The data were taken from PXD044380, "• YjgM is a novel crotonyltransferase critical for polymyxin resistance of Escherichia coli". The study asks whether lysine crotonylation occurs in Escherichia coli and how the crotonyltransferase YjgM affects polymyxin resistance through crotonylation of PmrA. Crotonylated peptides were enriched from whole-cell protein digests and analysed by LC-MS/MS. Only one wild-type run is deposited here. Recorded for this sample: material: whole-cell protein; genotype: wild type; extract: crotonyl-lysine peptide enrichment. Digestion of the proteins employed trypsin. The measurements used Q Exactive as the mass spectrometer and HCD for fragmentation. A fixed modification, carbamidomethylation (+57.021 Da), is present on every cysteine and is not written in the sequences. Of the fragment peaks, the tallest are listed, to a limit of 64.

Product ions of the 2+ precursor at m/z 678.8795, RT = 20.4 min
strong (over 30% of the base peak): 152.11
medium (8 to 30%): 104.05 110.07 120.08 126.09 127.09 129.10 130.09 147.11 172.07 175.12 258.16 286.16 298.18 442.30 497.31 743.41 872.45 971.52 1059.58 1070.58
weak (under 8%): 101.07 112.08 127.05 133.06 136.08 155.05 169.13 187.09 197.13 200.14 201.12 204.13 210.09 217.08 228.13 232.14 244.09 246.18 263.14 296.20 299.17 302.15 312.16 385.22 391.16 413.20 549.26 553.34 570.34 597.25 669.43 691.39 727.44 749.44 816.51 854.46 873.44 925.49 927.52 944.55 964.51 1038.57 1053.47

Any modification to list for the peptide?
Yes, report crotonylation on K2.

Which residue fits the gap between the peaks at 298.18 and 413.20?
That is a gap of 115.02, so it matches aspartate (D) (residue mass 115.03).

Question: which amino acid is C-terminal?
Lysine (K)

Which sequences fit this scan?
1. TK(cr)DQFVQPVVK (0.99)

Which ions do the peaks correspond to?
imm Q = 101.07, imm F = 120.08, y1-H2O = 129.10, y1-NH3 = 130.09, y1 = 147.11, y2 = 246.18, internal PVV = 296.20, b2 = 298.18, internal DQF = 391.16, b3 = 413.20, y4 = 442.30, y5-NH3 = 553.34, y6 = 669.43, y7 = 816.51, y8 = 944.55, y9 = 1059.58

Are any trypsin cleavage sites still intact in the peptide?
No.

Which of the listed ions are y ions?
y1, y2, y4, y6, y7, y8 and y9.

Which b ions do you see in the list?
b2 and b3.